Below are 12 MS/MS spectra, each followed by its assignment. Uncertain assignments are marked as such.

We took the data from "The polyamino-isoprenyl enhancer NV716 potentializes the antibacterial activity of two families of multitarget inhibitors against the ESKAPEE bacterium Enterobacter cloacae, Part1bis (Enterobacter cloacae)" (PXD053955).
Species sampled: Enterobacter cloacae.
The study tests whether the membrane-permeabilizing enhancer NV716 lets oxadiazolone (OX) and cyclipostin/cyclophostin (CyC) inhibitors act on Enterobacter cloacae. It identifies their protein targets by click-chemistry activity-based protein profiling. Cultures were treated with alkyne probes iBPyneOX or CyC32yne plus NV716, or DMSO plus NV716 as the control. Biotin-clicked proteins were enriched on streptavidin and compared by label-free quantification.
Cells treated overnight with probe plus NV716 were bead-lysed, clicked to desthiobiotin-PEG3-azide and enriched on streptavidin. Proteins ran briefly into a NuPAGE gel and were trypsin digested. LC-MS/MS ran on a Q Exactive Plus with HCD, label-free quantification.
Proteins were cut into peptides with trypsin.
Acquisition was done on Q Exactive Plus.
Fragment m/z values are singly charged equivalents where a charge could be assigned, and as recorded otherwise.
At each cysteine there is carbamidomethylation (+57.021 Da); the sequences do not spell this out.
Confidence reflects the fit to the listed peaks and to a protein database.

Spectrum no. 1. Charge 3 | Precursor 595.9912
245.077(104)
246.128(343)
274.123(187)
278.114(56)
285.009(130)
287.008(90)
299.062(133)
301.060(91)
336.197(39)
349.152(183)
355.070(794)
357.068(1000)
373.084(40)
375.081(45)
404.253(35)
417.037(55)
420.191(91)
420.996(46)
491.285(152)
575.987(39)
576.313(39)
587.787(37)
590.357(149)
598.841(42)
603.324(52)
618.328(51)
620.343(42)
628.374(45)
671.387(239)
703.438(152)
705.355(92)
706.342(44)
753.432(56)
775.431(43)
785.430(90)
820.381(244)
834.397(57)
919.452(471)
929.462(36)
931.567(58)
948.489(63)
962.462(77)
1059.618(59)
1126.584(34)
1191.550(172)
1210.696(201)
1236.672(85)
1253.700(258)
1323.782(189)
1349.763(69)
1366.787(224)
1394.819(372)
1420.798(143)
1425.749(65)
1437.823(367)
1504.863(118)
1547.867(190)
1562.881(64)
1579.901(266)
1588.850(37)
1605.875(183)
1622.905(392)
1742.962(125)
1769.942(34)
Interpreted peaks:
| m/z | ion |
|---|---|
| 404.25 | y4 |
| 491.29 | y5 |
| 590.36 | y6 |
| 703.44 | y7 |
| 931.57 | y9 |
| 1059.62 | y10 |
| 598.84 | y11++ |
| 1253.70 | y12 |
| 1366.79 | y13 |
| 1437.82 | y14 |
| 1622.91 | y16 |
| 349.15 | b3 |
| 420.19 | b4 |
| 1236.67 | y12-NH3 |
| 1349.76 | y13-NH3 |
| 1420.80 | y14-NH3 |
| 1547.87 | y15-H2O |
| 1605.88 | y16-NH3 |
Ranked matches:
  YGQAIGHQGK[+43.0058]LVSGSLK: probable, 90%
Elemental formula: C78H128N24O24
Mass error: -0.9 ppm
Matched intensity: 30%
Bond coverage: 11 of 16

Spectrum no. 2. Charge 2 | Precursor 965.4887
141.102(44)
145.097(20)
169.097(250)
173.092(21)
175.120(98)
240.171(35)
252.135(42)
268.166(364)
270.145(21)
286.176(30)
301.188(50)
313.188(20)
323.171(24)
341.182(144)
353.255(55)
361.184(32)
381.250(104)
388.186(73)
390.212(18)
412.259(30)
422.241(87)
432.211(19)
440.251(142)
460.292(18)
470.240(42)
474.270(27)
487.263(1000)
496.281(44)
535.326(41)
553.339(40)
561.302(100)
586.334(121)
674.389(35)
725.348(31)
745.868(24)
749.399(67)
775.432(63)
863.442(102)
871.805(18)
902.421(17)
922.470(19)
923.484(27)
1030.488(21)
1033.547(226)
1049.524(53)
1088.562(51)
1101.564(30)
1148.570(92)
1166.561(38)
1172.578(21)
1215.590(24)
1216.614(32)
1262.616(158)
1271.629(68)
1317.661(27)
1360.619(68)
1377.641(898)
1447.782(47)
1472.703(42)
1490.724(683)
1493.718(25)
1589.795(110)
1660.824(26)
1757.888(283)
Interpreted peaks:
| m/z | ion |
|---|---|
| 175.12 | y1 |
| 390.21 | y3 |
| 487.26 | y4 |
| 586.33 | y5 |
| 749.40 | y6 |
| 863.44 | y7 |
| 1033.55 | y9 |
| 1148.57 | y10 |
| 1262.62 | y11 |
| 1377.64 | y12 |
| 1490.72 | y13 |
| 745.87 | y13++ |
| 1589.80 | y14 |
| 1660.82 | y15 |
| 1757.89 | y16 |
| 173.09 | b2 |
| 270.15 | b3 |
| 341.18 | b4 |
| 440.25 | b5 |
| 553.34 | b6 |
| 470.24 | y4-NH3 |
| 1360.62 | y12-NH3 |
| 1472.70 | y13-H2O |
| 252.14 | b3-H2O |
| 323.17 | b4-H2O |
| 422.24 | b5-H2O |
| 535.33 | b6-H2O |
| 1049.52 | b11-H2O |
| 145.10 | a2 |
| 313.19 | a4 |
| 412.26 | a5 |
| 141.10 | internal PA-CO |
| 169.10 | internal PA |
| 268.17 | internal PAV |
| 381.25 | internal PAVI |
| 496.28 | internal PAVIN[+0.9840] |
Ranked matches:
  ATPAVIN[+0.9840]NDGLNYVPTNR: confident, 98%
Elemental formula: C83H132N24O29
Mass error: +1.9 ppm
Matched intensity: 84%
Bond coverage: 14 of 17

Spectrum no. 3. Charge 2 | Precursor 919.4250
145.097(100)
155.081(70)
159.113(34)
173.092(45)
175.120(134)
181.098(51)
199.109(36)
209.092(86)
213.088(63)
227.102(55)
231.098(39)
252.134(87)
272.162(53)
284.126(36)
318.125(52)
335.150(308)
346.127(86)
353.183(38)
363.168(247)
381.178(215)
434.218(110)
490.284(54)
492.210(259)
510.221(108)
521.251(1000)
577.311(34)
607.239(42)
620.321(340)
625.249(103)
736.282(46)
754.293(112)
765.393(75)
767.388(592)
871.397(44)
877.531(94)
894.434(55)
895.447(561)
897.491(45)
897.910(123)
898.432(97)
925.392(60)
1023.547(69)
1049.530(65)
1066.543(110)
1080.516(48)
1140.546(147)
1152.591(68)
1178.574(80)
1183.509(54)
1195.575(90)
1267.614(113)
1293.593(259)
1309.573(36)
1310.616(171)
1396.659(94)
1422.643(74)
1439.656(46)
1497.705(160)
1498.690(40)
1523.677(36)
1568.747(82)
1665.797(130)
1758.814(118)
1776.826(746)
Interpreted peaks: nothing assigned
Ranked matches: unidentified

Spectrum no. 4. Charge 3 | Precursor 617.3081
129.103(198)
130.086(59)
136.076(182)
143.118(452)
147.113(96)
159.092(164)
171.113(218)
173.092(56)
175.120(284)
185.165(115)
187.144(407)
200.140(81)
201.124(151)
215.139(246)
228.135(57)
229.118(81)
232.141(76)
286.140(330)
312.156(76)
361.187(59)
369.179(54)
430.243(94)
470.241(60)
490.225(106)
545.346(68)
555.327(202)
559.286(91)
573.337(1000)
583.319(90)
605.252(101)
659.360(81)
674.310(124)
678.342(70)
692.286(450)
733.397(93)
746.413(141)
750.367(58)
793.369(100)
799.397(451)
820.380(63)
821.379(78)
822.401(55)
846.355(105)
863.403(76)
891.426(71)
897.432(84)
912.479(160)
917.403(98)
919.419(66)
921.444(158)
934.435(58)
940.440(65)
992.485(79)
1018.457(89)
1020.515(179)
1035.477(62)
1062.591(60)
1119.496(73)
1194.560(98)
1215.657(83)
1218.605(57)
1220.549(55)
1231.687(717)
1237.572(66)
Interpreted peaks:
| m/z | ion |
|---|---|
| 175.12 | y1 |
| 232.14 | y2 |
| 361.19 | y3 |
| 490.23 | y4 |
| 605.25 | y5 |
| 692.29 | y6 |
| 863.40 | y7 |
| 934.44 | y8 |
| 1035.48 | y9 |
| 1237.57 | y11 |
| 171.11 | b2 |
| 286.14 | b3 |
| 846.36 | y7-NH3 |
| 917.40 | y8-NH3 |
| 1018.46 | y9-NH3 |
| 1119.50 | y10-NH3 |
| 1220.55 | y11-NH3 |
| 143.12 | a2 |
Ranked matches:
  GLDITITTTAK[+43.0058]SDEEGR: probable, 85%
Elemental formula: C75H128N22O32
Mass error: -2.2 ppm
Matched intensity: 29%
Bond coverage: 12 of 16

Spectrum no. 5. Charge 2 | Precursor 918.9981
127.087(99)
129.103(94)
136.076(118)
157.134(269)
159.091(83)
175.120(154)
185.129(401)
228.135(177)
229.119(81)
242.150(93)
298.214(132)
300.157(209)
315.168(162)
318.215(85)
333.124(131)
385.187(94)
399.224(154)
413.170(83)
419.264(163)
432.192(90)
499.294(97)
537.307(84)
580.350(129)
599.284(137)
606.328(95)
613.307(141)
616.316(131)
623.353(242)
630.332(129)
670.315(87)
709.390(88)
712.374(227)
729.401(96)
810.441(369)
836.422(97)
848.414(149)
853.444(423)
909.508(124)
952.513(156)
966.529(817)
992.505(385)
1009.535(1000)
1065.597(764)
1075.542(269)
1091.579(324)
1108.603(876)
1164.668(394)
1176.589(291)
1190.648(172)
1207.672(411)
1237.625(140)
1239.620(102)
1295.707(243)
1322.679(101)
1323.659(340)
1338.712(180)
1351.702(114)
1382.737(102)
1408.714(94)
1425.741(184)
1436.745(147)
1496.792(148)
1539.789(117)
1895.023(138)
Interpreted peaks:
| m/z | ion |
|---|---|
| 318.22 | y2 |
| 419.26 | y3 |
| 623.35 | y5 |
| 853.44 | y7 |
| 952.51 | y8 |
| 1009.54 | y9 |
| 1108.60 | y10 |
| 1207.67 | y11 |
| 1338.71 | y12 |
| 1425.74 | y13 |
| 1539.79 | y14 |
| 185.13 | b2 |
| 298.21 | b3 |
| 499.29 | b5 |
| 630.33 | b6 |
| 729.40 | b7 |
| 129.10 | y1-H2O |
| 606.33 | y5-NH3 |
| 836.42 | y7-NH3 |
| 992.51 | y9-NH3 |
| 1091.58 | y10-NH3 |
| 1190.65 | y11-NH3 |
| 1408.71 | y13-NH3 |
| 613.31 | b6-NH3 |
| 712.37 | b7-NH3 |
| 157.13 | a2 |
| 228.14 | internal LN |
| 315.17 | internal LNS |
| 333.12 | internal NSM |
| 432.19 | internal NSMV |
Ranked matches:
  ALLNSMVVGVTEGFTK[+43.0058]K: probable, 90%
Elemental formula: C81H137N21O25S
Mass error: +0.1 ppm
Matched intensity: 52%
Bond coverage: 12 of 16

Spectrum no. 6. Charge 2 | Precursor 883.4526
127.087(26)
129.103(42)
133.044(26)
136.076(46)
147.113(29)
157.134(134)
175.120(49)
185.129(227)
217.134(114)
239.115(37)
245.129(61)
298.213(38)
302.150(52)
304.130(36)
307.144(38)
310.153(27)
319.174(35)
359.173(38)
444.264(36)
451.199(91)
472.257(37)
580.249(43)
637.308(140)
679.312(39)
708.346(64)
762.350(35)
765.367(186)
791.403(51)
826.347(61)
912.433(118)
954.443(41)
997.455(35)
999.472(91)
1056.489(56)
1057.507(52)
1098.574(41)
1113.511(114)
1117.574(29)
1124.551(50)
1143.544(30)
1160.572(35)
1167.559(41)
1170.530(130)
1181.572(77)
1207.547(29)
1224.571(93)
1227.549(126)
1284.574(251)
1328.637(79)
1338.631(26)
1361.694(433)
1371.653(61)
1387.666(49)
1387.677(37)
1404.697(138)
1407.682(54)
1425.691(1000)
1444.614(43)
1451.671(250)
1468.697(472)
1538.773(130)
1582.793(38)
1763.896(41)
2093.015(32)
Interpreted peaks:
| m/z | ion |
|---|---|
| 147.11 | y1 |
| 307.14 | y2 |
| 451.20 | y4 |
| 580.25 | y5 |
| 679.31 | y6 |
| 826.35 | y7 |
| 997.46 | y8 |
| 1167.56 | y10 |
| 1224.57 | y11 |
| 1371.65 | y12 |
| 1468.70 | y13 |
| 791.40 | y14++ |
| 185.13 | b2 |
| 298.21 | b3 |
| 129.10 | y1-H2O |
| 762.35 | y7-CH4SO |
| 1160.57 | y11-CH4SO |
| 1207.55 | y11-NH3 |
| 1404.70 | y13-CH4SO |
| 1451.67 | y13-NH3 |
| 157.13 | a2 |
| 302.15 | internal PFG |
| 359.17 | internal PFGG |
| 472.26 | internal PFGGI |
| 133.04 | imm(C(cam)) |
Ranked matches:
  AIIPFGGIK[+43.0058]M[+15.9949]VEGSCK: likely, 80%

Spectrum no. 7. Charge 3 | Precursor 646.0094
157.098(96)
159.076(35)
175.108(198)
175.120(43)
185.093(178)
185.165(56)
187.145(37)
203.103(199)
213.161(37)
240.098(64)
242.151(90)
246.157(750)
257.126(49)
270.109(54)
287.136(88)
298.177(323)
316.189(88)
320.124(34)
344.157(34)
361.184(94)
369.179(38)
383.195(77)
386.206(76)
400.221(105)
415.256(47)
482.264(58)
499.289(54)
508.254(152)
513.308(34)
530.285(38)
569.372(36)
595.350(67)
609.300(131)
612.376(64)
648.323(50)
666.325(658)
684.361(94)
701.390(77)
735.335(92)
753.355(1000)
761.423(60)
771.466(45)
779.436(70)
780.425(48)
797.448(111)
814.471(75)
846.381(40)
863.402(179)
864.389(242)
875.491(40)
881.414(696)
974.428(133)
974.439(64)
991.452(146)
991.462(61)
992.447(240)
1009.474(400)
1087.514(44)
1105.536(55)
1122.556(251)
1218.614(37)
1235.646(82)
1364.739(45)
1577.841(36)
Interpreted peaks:
| m/z | ion |
|---|---|
| 175.12 | y1 |
| 246.16 | y2 |
| 361.18 | y3 |
| 508.25 | y4 |
| 609.30 | y5 |
| 666.33 | y6 |
| 753.36 | y7 |
| 881.41 | y8 |
| 1009.47 | y9 |
| 1122.56 | y10 |
| 1235.65 | y11 |
| 203.10 | b2 |
| 316.19 | b3 |
| 415.26 | b4 |
| 530.29 | b5 |
| 701.39 | b6 |
| 814.47 | b7 |
| 344.16 | y3-NH3 |
| 863.40 | y8-H2O |
| 864.39 | y8-NH3 |
| 991.46 | y9-H2O |
| 992.45 | y9-NH3 |
| 1105.54 | y10-NH3 |
| 1218.61 | y11-NH3 |
| 185.09 | b2-H2O |
| 298.18 | b3-H2O |
| 684.36 | b6-NH3 |
| 797.45 | b7-NH3 |
| 175.11 | a2 |
| 159.08 | internal GT |
| 185.17 | internal LV-CO |
| 213.16 | internal LV |
| 242.15 | internal LQ |
| 257.13 | internal QQ |
| 287.14 | internal DK[+43.0058] |
| 386.21 | internal VDK[+43.0058] |
| 400.22 | internal DK[+43.0058]L |
| 499.29 | internal LVDK[+43.0058] |
| 513.31 | internal DK[+43.0058]LL |
Ranked matches:
  TTLVDK[+43.0058]LLQQSGTFDAR: probable, 90%
Elemental formula: C83H138N24O29
Mass error: +0.1 ppm
Matched intensity: 82%
Bond coverage: 15 of 16

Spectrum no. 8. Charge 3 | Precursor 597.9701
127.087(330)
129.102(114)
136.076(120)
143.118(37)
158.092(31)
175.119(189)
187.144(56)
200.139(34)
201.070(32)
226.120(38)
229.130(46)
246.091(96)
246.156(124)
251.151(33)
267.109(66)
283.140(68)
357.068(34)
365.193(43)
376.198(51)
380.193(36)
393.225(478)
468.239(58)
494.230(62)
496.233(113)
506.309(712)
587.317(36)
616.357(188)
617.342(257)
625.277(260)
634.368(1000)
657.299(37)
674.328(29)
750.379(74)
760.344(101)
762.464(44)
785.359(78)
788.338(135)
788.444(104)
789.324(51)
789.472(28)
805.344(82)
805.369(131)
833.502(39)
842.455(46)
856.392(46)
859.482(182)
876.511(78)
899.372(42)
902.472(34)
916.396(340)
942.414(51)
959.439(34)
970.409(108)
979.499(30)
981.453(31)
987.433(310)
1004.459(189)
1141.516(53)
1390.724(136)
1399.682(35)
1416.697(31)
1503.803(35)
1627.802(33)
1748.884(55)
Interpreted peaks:
| m/z | ion |
|---|---|
| 175.12 | y1 |
| 246.16 | y2 |
| 393.23 | y3 |
| 506.31 | y4 |
| 634.37 | y5 |
| 876.51 | y7 |
| 246.09 | b2 |
| 496.23 | b4 |
| 625.28 | b5 |
| 788.34 | b6 |
| 916.40 | b7 |
| 987.43 | b8 |
| 1399.68 | b11 |
| 158.09 | y1-NH3 |
| 229.13 | y2-NH3 |
| 376.20 | y3-NH3 |
| 617.34 | y5-NH3 |
| 788.44 | y6-NH3 |
| 859.48 | y7-NH3 |
| 1416.70 | y11-NH3 |
| 899.37 | b7-NH3 |
| 970.41 | b8-NH3 |
| 1141.52 | b9-NH3 |
| 468.24 | a4 |
| 760.34 | a6 |
| 959.44 | a8 |
| 251.15 | internal LH |
| 267.11 | internal HE |
| 365.19 | internal NLH |
| 380.19 | internal LHE |
| 494.23 | internal NLHE |
| 136.08 | imm(Y) |
Ranked matches:
  MNLHEYQAK[+43.0058]QLFAR: probable, 90%
Elemental formula: C79H122N24O22S
Mass error: -0.1 ppm
Matched intensity: 70%
Bond coverage: 11 of 13

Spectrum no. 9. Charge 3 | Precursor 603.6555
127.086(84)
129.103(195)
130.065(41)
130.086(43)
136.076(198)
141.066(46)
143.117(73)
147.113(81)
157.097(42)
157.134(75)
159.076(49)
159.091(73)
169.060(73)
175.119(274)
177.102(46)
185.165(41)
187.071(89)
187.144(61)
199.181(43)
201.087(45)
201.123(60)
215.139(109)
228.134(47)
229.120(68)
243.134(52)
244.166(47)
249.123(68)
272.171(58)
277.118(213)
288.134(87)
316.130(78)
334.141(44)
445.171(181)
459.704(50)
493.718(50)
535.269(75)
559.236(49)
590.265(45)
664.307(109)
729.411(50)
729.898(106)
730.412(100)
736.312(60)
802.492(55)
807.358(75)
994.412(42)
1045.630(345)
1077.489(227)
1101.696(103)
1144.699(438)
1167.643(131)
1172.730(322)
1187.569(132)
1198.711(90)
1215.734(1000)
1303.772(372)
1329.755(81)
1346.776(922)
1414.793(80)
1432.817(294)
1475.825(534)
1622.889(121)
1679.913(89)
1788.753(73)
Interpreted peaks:
| m/z | ion |
|---|---|
| 175.12 | y1 |
| 802.49 | y6 |
| 1045.63 | y8 |
| 1144.70 | y9 |
| 1215.73 | y10 |
| 1346.78 | y11 |
| 1475.83 | y12 |
| 1622.89 | y13 |
| 1679.91 | y14 |
| 187.07 | b2 |
| 334.14 | b3 |
| 1198.71 | y10-NH3 |
| 1329.76 | y11-NH3 |
| 729.41 | y12-H2O++ |
| 729.90 | y12-NH3++ |
| 169.06 | b2-H2O |
| 316.13 | b3-H2O |
| 445.17 | b4-H2O |
| 159.08 | a2 |
| 249.12 | internal FE-CO |
| 277.12 | internal FE |
| 730.41 | y12-NH3++ iso1 |
Ranked matches:
  EGFEMAVSRPK[+43.0058]VIFR: possible, 60%

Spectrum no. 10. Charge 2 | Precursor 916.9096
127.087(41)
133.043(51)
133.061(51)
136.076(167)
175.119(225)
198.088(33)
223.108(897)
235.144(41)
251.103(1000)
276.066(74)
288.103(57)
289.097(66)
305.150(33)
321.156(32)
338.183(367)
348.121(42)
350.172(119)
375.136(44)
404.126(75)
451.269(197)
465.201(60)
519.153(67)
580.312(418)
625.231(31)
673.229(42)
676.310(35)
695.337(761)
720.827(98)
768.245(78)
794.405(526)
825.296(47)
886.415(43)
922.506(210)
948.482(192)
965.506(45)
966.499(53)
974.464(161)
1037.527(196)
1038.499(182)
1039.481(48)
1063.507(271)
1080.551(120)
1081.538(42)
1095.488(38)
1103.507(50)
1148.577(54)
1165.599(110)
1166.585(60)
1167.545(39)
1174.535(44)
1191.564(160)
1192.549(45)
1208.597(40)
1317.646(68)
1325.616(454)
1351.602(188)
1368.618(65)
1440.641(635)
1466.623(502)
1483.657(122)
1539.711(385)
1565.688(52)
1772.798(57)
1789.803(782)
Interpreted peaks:
| m/z | ion |
|---|---|
| 175.12 | y1 |
| 338.18 | y2 |
| 451.27 | y3 |
| 580.31 | y4 |
| 695.34 | y5 |
| 794.41 | y6 |
| 965.51 | y7 |
| 1080.55 | y8 |
| 1208.60 | y9 |
| 1368.62 | y10 |
| 1483.66 | y11 |
| 251.10 | b2 |
| 350.17 | b3 |
| 465.20 | b4 |
| 625.23 | b5 |
| 321.16 | y2-NH3 |
| 948.48 | y7-NH3 |
| 1063.51 | y8-NH3 |
| 1191.56 | y9-NH3 |
| 1351.60 | y10-NH3 |
| 676.31 | y10-NH3++ |
| 1466.62 | y11-NH3 |
| 1565.69 | y12-NH3 |
| 223.11 | a2 |
| 276.07 | internal DC |
| 289.10 | internal CQ |
| 375.14 | internal VDC |
| 404.13 | internal DCQ |
| 519.15 | internal DCQD |
| 133.04 | imm(C(cam)) |
| 136.08 | imm(Y) |
| 966.50 | y7 iso1 |
| 1081.54 | y8 iso1 |
| 1192.55 | y9-NH3 iso1 |
Ranked matches:
  SYVDCQDK[+43.0058]VDELYR: probable, 90%
Elemental formula: C77H117N21O29S
Mass error: -0.0 ppm
Matched intensity: 63%
Bond coverage: 12 of 13

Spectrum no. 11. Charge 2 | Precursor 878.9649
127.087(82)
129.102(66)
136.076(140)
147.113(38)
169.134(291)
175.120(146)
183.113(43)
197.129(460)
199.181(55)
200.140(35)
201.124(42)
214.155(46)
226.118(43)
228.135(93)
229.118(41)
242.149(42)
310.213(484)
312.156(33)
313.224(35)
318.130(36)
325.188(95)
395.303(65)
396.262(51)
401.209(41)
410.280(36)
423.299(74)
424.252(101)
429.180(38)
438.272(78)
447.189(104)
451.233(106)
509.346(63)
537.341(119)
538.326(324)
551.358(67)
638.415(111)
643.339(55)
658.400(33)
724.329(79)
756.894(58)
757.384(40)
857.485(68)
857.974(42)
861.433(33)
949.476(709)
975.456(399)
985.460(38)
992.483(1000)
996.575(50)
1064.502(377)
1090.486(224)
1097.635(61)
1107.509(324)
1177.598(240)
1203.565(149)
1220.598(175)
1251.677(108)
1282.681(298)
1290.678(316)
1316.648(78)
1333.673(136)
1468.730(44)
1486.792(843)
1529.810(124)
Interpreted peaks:
| m/z | ion |
|---|---|
| 175.12 | y1 |
| 451.23 | y3 |
| 724.33 | y6 |
| 992.48 | y8 |
| 1107.51 | y9 |
| 1220.60 | y10 |
| 1333.67 | y11 |
| 1529.81 | y13 |
| 228.14 | b3 |
| 325.19 | b4 |
| 424.25 | b5 |
| 537.34 | b6 |
| 975.46 | y8-NH3 |
| 1090.49 | y9-NH3 |
| 1203.57 | y10-NH3 |
| 1316.65 | y11-NH3 |
| 756.89 | y13-NH3++ |
| 200.14 | a3 |
| 396.26 | a5 |
| 509.35 | a6 |
| 310.21 | internal PVL |
| 423.30 | internal PVLI |
| 538.33 | internal PVLID |
| 757.38 | y13-NH3++ iso1 |
Ranked matches:
  AGVPVLIDPK[+43.0058]GTDFER: probable, 90%
Elemental formula: C78H125N21O25
Mass error: -0.2 ppm
Matched intensity: 46%
Bond coverage: 9 of 15

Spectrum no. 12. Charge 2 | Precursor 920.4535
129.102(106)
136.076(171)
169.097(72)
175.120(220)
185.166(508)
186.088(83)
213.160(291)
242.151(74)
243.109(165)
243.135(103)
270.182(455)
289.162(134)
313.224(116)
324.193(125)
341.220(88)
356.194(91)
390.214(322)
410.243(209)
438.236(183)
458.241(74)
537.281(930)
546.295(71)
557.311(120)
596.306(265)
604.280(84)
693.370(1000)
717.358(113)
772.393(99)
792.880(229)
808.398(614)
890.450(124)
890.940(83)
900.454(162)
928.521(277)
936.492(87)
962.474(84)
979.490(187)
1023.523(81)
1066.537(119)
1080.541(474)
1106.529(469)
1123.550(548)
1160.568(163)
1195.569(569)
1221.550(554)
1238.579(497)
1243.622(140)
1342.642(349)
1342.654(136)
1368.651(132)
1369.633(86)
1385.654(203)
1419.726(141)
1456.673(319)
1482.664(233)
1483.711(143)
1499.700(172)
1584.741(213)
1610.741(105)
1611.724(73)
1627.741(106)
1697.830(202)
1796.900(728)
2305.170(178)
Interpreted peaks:
| m/z | ion |
|---|---|
| 175.12 | y1 |
| 808.40 | y7 |
| 979.49 | y8 |
| 1066.54 | y9 |
| 1123.55 | y10 |
| 1238.58 | y11 |
| 1385.65 | y12 |
| 1499.70 | y13 |
| 1627.74 | y15 |
| 213.16 | b2 |
| 270.18 | b3 |
| 341.22 | b4 |
| 717.36 | b7 |
| 962.47 | y8-NH3 |
| 1106.53 | y10-NH3 |
| 1221.55 | y11-NH3 |
| 1482.66 | y13-NH3 |
| 438.24 | b5-NH3 |
| 185.17 | a2 |
| 313.22 | a4 |
| 242.15 | internal LGA |
| 243.11 | internal GAN |
| 356.19 | internal LGAN |
Ranked matches:
  VLGANFDGSK[+43.0058]NGVFTDR: probable, 90%
Elemental formula: C79H122N24O27
Mass error: +0.7 ppm
Matched intensity: 40%
Bond coverage: 10 of 16